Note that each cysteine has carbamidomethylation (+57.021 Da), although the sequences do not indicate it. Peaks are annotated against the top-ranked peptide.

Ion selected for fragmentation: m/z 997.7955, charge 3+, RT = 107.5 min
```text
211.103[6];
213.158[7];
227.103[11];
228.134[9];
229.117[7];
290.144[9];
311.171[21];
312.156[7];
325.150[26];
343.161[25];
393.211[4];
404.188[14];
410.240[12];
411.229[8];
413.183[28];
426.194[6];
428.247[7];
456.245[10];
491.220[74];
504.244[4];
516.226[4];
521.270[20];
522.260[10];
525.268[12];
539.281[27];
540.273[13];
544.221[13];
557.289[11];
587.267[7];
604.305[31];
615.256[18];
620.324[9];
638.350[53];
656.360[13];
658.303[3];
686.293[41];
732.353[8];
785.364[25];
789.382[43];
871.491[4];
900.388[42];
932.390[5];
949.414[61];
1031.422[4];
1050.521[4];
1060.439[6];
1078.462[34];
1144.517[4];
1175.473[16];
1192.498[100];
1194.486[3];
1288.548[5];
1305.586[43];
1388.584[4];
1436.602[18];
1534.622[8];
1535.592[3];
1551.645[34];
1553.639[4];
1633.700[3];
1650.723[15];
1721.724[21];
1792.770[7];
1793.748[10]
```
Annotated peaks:
  1192.498 y10
  491.220 y4
  949.414 y8
  638.350 b6-18
  789.382 y7
  1305.586 y11
  686.293 PEWMAA internal
  1551.645 y13
  1078.462 y9
  604.305 y5
  413.183 PEW internal
  539.281 b5-18
  325.150 b3-18
  343.161 b3
  1436.602 y12
  615.256 PEWMA internal
  1175.473 y10-17
  1650.723 y14
  404.188 y3
  544.221 PEWM internal
  540.273 b5-17
  656.360 b6
  557.289 b5
  227.103 PE internal
  456.245 b4
  228.134 NL internal
  290.144 y2
  732.353 y6
  1534.622 y13-17
  428.247 a4
  1792.770 y16
  229.117 b2
  1060.439 y9-18
  1288.548 y11-17
  932.390 y8-17
  1050.521 b9-18
  1633.700 y14-17
Proposed peptides:
1. EVNLTVPEWMAAVDMLNECGQISNDR (0.99)
Theoretical neutral mass: 2990.3572 Da
Intensity explained: 76%
From protein: Uncharacterized protein (SMACR_00141, A0A8S8ZJ23)
Species: Sordaria macrospora
Measured neutral mass: 2990.365 Da

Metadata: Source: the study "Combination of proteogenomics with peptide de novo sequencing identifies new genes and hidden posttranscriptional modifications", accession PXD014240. The origin of the sample is Sordaria macrospora. The sample: strain: R19027 (wild type); genotype: wild type; genome: PRJNA391581; material: mycelium; time: 7 days; medium: BMM liquid medium; method: trypsin digestion, pH 8. The sample was digested using trypsin.